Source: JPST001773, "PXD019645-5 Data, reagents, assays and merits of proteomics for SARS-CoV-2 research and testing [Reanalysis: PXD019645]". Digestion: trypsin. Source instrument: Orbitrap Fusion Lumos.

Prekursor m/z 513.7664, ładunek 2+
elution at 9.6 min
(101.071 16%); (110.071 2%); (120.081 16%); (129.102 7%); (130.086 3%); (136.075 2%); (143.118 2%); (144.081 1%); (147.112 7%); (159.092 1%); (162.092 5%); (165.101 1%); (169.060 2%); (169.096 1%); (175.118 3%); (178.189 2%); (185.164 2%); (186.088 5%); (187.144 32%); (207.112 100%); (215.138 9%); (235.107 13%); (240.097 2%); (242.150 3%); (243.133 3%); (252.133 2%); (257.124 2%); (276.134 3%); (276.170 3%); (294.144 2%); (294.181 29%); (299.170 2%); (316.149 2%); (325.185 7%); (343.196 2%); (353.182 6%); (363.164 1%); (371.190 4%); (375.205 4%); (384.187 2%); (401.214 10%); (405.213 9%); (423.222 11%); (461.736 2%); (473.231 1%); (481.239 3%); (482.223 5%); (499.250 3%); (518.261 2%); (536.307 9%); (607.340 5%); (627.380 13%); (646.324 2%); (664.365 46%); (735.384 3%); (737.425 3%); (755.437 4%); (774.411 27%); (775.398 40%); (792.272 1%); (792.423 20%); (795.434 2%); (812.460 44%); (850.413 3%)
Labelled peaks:
147.11  y1
294.18  y2
423.22  y3
536.31  y4
607.34  y5
664.37  y6
792.42  y7
235.11  b2
363.16  b3
129.10  y1-H2O
130.09  y1-NH3
276.17  y2-H2O
405.21  y3-H2O
774.41  y7-H2O
775.40  y7-NH3
461.74  y8-NH3 2+
207.11  a2
186.09  QG internal
215.14  LE-CO internal
242.15  GAL internal
243.13  LE internal
257.12  QGA internal
276.13  FQ internal
371.19  GALE internal
101.07  imm. Q
120.08  imm. F
Top candidate: SFQGALEFK (0.99)
Modifications: none | Mass error: +0.0 ppm | Cleavages seen: 7 of 8 | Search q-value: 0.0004 | Neutral mass: 1025.518 Da | Order taken from the database: S1-F2